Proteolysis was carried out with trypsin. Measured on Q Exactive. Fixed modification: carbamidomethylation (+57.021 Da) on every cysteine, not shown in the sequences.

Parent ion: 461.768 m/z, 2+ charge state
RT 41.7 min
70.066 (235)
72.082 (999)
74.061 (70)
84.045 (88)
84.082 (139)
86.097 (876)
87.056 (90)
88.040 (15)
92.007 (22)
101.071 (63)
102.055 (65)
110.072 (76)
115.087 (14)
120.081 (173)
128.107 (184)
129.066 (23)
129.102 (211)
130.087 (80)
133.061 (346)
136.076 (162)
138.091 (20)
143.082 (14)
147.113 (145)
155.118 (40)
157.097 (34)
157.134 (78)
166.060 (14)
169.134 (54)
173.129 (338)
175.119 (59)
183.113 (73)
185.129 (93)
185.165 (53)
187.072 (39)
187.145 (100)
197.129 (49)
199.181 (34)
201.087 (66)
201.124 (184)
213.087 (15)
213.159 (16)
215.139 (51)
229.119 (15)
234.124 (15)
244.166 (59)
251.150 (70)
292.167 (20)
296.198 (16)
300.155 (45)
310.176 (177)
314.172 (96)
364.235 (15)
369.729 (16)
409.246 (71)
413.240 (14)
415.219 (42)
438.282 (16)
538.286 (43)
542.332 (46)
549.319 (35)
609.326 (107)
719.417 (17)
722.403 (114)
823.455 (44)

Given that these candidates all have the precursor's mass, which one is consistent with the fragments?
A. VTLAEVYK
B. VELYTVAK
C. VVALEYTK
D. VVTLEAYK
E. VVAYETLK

A fits best.

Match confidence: 99%
Assignments: 147.113 -> y1 +K, 310.176 -> y2 +Y, 409.246 -> y3 +V, 538.286 -> y4 +E, 609.326 -> y5 +A, 722.403 -> y6 +L, 823.455 -> y7 +T, 201.124 -> b2 +VT, 129.102 -> y1-H2O, 130.087 -> y1-NH3, 292.167 -> y2-H2O, 183.113 -> b2-H2O, 296.198 -> b3-H2O, 173.129 -> a2, 157.134 -> internal LA-CO, 185.129 -> internal LA, 187.145 -> internal TL-CO, 197.129 -> internal TL-H2O, 201.087 -> internal AE, 215.139 -> internal TL, 229.119 -> internal EV, 300.155 -> internal AEV, 314.172 -> internal LAE, 413.240 -> internal LAEV, 415.219 -> internal TLAE, 72.082 -> imm. V, 74.061 -> imm. T, 84.045 -> imm. E-H2O, 84.082 -> imm. K-NH3, 86.097 -> imm. L/I, 102.055 -> imm. E, 136.076 -> imm. Y